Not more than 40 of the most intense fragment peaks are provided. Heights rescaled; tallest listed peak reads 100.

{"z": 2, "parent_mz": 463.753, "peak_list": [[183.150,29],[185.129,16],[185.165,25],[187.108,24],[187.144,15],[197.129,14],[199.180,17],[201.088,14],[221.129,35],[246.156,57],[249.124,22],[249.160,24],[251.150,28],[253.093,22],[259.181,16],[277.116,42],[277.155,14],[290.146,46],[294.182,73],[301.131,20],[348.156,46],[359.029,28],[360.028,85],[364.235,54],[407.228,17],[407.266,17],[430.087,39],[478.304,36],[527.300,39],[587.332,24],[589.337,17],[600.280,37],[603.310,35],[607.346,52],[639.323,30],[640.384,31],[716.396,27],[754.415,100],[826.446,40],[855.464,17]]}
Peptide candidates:
1. ATFEAIFK, probability 0.99
Chemical formula: C45H67N9O12; Calculated monoisotopic mass: 925.4909 Da; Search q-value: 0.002; Source protein: Helicase SEN1 (SEN1, Q00416); Protein positions: 204-211; Observed mass: 925.491 Da
Peak identities:
277.16	y2-NH3
294.18	y2
348.16	int FEA
407.27	y3
478.30	y4
589.34	y5-H2O
607.35	y5
754.42	y6
855.46	y7

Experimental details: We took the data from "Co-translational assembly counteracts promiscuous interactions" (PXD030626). The sample derives from Saccharomyces cerevisiae. Protein digestion was performed with trypsin. These spectra were measured on Orbitrap Fusion Lumos. Fragments with a clear isotope pattern were recalculated as singly charged ions.